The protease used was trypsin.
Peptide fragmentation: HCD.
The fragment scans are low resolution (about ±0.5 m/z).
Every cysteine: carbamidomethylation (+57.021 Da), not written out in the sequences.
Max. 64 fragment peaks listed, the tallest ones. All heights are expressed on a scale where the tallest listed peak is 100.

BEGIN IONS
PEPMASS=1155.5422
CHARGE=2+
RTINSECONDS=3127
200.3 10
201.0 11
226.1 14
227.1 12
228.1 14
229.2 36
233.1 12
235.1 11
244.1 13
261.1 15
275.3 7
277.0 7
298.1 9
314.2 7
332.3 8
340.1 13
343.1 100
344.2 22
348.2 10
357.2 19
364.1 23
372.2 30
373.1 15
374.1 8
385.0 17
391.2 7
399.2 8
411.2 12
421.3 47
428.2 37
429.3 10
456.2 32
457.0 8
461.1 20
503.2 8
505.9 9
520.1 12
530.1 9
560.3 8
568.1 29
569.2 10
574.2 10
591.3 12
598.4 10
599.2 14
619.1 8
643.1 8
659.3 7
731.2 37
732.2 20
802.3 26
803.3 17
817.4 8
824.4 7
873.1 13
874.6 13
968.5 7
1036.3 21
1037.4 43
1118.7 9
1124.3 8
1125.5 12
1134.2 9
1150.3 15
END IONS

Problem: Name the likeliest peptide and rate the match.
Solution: VENIYGPTEASIYAAYFGCGK
ID confidence: secure, 99%

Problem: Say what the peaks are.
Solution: a2 (201.0), b2 (229.2), b3 (343.1), y3 (364.1), y4 (421.3), a4 (428.2), b4 (456.2), b4 13C (457.0), y5 (568.1), y5 13C (569.2), a5 (591.3), b6-NH3 (659.3), y6 (731.2), y6 13C (732.2), y7 (802.3), y7 13C (803.3), y9 (1036.3)

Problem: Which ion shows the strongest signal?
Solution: The signal at m/z 343.1 is annotated b3: the first 3 residues (VEN), charge 1+.

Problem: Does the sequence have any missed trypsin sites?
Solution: It has none.

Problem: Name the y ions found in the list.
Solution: y3, y4, y5, y6, y7 and y9.

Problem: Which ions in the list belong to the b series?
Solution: b2, b3 and b4.